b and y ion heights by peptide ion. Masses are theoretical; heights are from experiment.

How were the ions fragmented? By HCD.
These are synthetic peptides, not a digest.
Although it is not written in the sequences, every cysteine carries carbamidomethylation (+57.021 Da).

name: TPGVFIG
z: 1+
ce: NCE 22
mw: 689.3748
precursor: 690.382
mz: [199.1077, 256.1292, 336.1918, 355.1976, 435.2602, 492.2816, 502.2660, 589.3344, 615.3501]
rel: [2.0, 3.0, 6.0, 65.0, 1.0, 3.0, 61.0, 6.0, 100.0]
ion: ["b2", "b3", "y3", "b4", "y4", "y5", "b5", "y6", "b6"]

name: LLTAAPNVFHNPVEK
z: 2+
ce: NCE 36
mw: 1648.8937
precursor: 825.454
mz: [147.1128, 227.1754, 276.1554, 328.2231, 472.2766, 586.3195, 590.8091, 723.3784, 870.4468, 969.5153, 1083.5582, 1180.6110, 1251.6481, 1322.6852, 1423.7328]
rel: [15.0, 86.0, 16.0, 26.0, 62.0, 40.0, 44.0, 38.0, 42.0, 13.0, 17.0, 100.0, 12.0, 14.0, 9.0]
ion: ["y1", "b2", "y2", "b3", "y4", "y5", "y10++", "y6", "y7", "y8", "y9", "y10", "y11", "y12", "y13"]

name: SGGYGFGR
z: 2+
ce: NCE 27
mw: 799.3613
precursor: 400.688
mz: [145.0608, 175.1190, 202.0822, 232.1404, 300.1505, 379.2088, 436.2303, 599.2936, 656.3151, 713.3365]
rel: [28.0, 3.0, 17.0, 7.0, 7.0, 12.0, 100.0, 24.0, 45.0, 21.0]
ion: ["b2", "y1", "b3", "y2", "y5++", "y3", "y4", "y5", "y6", "y7"]

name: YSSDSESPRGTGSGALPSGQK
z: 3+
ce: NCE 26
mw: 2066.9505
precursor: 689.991
mz: [251.1026, 338.1347, 453.1616, 516.2776, 540.1936, 629.3617, 656.2760, 656.8521, 669.2362, 700.3680, 720.3053, 757.4203, 764.8893, 776.8474, 808.4053, 865.9188, 909.4348, 952.9509]
rel: [33.0, 1.0, 6.0, 14.0, 2.0, 2.0, 1.0, 13.0, 2.0, 25.0, 2.0, 3.0, 16.0, 2.0, 27.0, 21.0, 100.0, 44.0]
ion: ["b2", "b3", "b4", "y5", "b5", "y6", "b13++", "y14++", "b6", "y15++", "b15++", "y8", "y16++", "b16++", "y17++", "y18++", "y19++", "y20++"]

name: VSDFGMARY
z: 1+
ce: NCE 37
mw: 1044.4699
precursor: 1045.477
mz: [182.0812, 187.1077, 302.1347, 338.1823, 409.2194, 506.2245, 540.2599, 597.2814, 637.2650, 744.3497, 859.3767, 864.4033]
rel: [3.0, 8.0, 25.0, 8.0, 6.0, 18.0, 4.0, 8.0, 5.0, 100.0, 5.0, 18.0]
ion: ["y1", "b2", "b3", "y2", "y3", "b5", "y4", "y5", "b6", "y6", "y7", "b8"]

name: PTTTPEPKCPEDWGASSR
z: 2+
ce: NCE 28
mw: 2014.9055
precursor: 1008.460
mz: [199.1077, 300.1554, 401.2031, 627.2985, 663.3209, 695.3145, 778.3478, 808.3621, 852.4462, 858.8859, 909.4098, 959.9336, 1004.4432, 1012.4768, 1164.4739, 1353.5991, 1389.6216, 1615.7169]
rel: [7.0, 6.0, 31.0, 38.0, 100.0, 49.0, 6.0, 92.0, 8.0, 26.0, 31.0, 25.0, 36.0, 7.0, 19.0, 46.0, 66.0, 28.0]
ion: ["b2", "b3", "b4", "b6", "y6", "y12++", "y7", "y14++", "b8", "y15++", "y16++", "y17++", "y9", "b9", "y10", "b12", "y12", "y14"]

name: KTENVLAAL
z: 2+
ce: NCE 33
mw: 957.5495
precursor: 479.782
mz: [132.1019, 203.1390, 230.1499, 274.1761, 286.6556, 343.1976, 359.1925, 378.7162, 473.2354, 572.3038, 685.3879, 756.4250, 827.4622]
rel: [98.0, 63.0, 2.0, 5.0, 4.0, 9.0, 3.0, 3.0, 14.0, 100.0, 47.0, 70.0, 28.0]
ion: ["y1", "y2", "b2", "y3", "b5++", "b6++", "b3", "b7++", "b4", "b5", "b6", "b7", "b8"]

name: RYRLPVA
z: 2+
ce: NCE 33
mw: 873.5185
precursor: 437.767
mz: [286.1761, 295.1821, 320.1717, 343.7085, 393.2427, 399.2602, 476.2728, 589.3569, 718.4246]
rel: [100.0, 20.0, 13.3, 20.0, 46.7, 33.3, 26.7, 33.3, 100.0]
ion: ["y3", "b4++", "b2", "b5++", "b6++", "y4", "b3", "b4", "y6"]

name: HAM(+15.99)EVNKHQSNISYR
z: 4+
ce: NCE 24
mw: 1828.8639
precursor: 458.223
mz: [175.1190, 209.1033, 213.1108, 243.0943, 269.6528, 292.6285, 338.1823, 364.5066, 393.5172, 425.2143, 431.5315, 434.2196, 449.2372, 469.2262, 482.2269, 485.1813, 502.7491, 538.2984, 546.2562, 564.9423, 566.7965, 584.2497, 589.7722, 623.8180, 646.7936, 652.3413, 739.3734]
rel: [4.3, 4.3, 4.3, 2.2, 4.3, 4.3, 15.2, 8.7, 13.0, 100.0, 10.9, 2.2, 4.3, 8.7, 8.7, 23.9, 4.3, 26.1, 4.3, 4.3, 2.2, 2.2, 6.5, 19.6, 28.3, 17.4, 8.7]
ion: ["y1", "b2", "y3++", "b4++", "y4++", "b5++", "y2", "b9+++", "b10+++", "y3", "b11+++", "y7++", "y11+++", "b12+++", "b8++", "b4", "y8++", "y4", "b9++", "y14+++", "y9++", "b5", "b10++", "y10++", "b11++", "y5", "y6"]

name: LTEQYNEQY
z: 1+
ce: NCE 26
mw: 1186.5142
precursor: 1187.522
mz: [182.0812, 215.1390, 310.1397, 344.1816, 439.1823, 472.2402, 553.2253, 635.3035, 716.2886, 749.3464, 844.3472, 878.3890, 973.3898, 1006.4476, 1074.4375]
rel: [4.0, 8.0, 26.0, 8.0, 8.0, 56.0, 24.0, 72.0, 37.0, 51.0, 28.0, 100.0, 8.0, 52.0, 2.0]
ion: ["y1", "b2", "y2", "b3", "y3", "b4", "y4", "b5", "y5", "b6", "y6", "b7", "y7", "b8", "y8"]

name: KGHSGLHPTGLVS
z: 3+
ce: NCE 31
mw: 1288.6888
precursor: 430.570
mz: [106.0499, 186.1237, 205.1183, 323.1826, 359.1932, 407.7196, 410.2146, 458.2434, 486.7541, 543.2961, 580.3202, 592.8304, 717.3791, 972.5010, 1085.5851]
rel: [71.0, 3.0, 6.0, 4.0, 13.0, 3.0, 2.0, 13.0, 100.0, 92.0, 5.0, 8.0, 39.0, 3.0, 3.0]
ion: ["y1", "b2", "y2", "b3", "b7++", "b8++", "b4", "b9++", "b10++", "b11++", "b6", "b12++", "b7", "b10", "b11"]

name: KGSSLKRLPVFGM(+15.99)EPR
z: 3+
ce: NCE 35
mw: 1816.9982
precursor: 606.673
mz: [175.1190, 186.1237, 272.1717, 379.2376, 401.2143, 435.7796, 473.2718, 474.7340, 533.8402, 548.2497, 605.2712, 609.3266, 635.8851, 673.3741, 709.4028, 729.9161, 752.3396, 757.4679, 773.4321, 773.9241, 816.9481, 845.4589, 851.4080, 870.5519, 948.4608]
rel: [13.0, 6.0, 100.0, 4.0, 4.0, 2.0, 2.0, 1.0, 6.0, 2.0, 6.0, 2.0, 2.0, 4.0, 2.0, 3.0, 8.0, 1.0, 4.0, 6.0, 7.0, 26.0, 2.0, 1.0, 4.0]
ion: ["y1", "b2", "y2", "b7++", "y3", "b8++", "b5", "y8++", "b10++", "y4", "y5", "y10++", "b12++", "y11++", "b13++", "y12++", "y6", "b7", "y13++", "b14++", "y14++", "y15++", "y7", "b8", "y8"]

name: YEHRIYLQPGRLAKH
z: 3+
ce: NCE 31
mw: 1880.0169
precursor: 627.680
mz: [156.0768, 293.1132, 350.1823, 389.7378, 431.7140, 488.2560, 552.2853, 586.2732, 624.3940, 681.4155, 699.3573, 707.3729, 726.4333, 778.4683, 794.9628, 799.4335, 859.4841, 862.4206, 863.4810, 975.5047, 1019.6109, 1103.5632]
rel: [77.0, 2.0, 2.0, 9.0, 6.0, 8.0, 13.0, 2.0, 2.0, 2.0, 2.0, 2.0, 3.0, 28.0, 6.0, 4.0, 2.0, 3.0, 100.0, 6.0, 1.0, 3.0]
ion: ["y1", "b2", "b5++", "y7++", "b6++", "b7++", "b8++", "b4", "y5", "y6", "b5", "b11++", "y12++", "y7", "y13++", "b13++", "y14++", "b6", "b14++", "b7", "y9", "b8"]

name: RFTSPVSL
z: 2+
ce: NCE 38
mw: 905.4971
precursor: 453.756
mz: [132.1019, 219.1339, 304.1768, 388.2085, 405.2245, 492.2565, 589.3093, 688.3777, 775.4097]
rel: [72.0, 53.0, 3.0, 5.0, 7.0, 100.0, 13.0, 20.0, 8.0]
ion: ["y1", "y2", "b2", "b7++", "b3", "b4", "b5", "b6", "b7"]